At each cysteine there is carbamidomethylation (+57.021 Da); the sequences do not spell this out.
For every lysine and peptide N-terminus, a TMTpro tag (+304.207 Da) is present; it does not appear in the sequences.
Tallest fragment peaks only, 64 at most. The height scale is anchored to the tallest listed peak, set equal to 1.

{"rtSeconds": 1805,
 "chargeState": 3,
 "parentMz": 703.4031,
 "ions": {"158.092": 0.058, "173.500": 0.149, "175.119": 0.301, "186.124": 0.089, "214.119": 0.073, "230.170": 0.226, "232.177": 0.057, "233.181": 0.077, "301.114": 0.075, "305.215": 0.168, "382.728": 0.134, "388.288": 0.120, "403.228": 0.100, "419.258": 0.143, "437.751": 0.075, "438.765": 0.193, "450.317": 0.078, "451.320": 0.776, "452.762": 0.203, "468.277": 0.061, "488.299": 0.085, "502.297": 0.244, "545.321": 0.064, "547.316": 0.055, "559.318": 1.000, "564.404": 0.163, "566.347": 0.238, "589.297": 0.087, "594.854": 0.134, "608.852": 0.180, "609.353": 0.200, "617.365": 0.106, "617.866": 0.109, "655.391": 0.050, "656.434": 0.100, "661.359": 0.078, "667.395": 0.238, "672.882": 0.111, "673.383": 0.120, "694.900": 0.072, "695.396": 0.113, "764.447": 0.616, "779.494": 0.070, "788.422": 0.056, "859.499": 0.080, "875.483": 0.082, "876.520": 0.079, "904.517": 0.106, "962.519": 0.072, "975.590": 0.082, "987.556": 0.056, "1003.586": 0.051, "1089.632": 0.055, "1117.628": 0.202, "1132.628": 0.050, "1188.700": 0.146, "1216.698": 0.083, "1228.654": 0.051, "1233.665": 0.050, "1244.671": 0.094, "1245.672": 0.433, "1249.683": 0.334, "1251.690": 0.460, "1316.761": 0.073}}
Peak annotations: int(VN-CO) 186.124, int(VN) 214.119, tag ion 305.215, y4^2 382.728, b5^2 403.228, y5-H2O^2 437.751, y1 451.320, b6^2 452.762, b7^2 502.297, b8^2 559.318, y2 566.347, b9^2 608.852, b9^2+i 609.353, y3 667.395, b10^2 672.882, b10^2+i 673.383, y4 764.447, b5-NH3 788.422, y5-NH3 875.483, a6 876.520, b6 904.517, a7 975.590, b7 1003.586, a8 1089.632, b8 1117.628, a9 1188.700, b9 1216.698
Candidate: RSEGAVVNVQPTDK
Conf.: confident, 99%
Mods: only the fixed ones; Formula: C78[13C]14H156N22[15N]4O29; Calculated mass: 2107.1883 Da; Precursor mass error: -0.4 ppm; Intensity explained: 55%; Cleavages seen: 9 of 13; Protein: Immunoglobulin superfamily member 3 (Igsf3, A0A8I6AJX2); Residues: 266-279; Taxon: Rattus norvegicus; Order taken from the database: R1-A5

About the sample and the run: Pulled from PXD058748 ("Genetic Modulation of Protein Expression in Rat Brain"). The sample under study is from Rattus norvegicus. Experimental condition: material: whole brain. Protein cleavage by trypsin. Mass spectrometer: Orbitrap Fusion. Fragmentation method: HCD.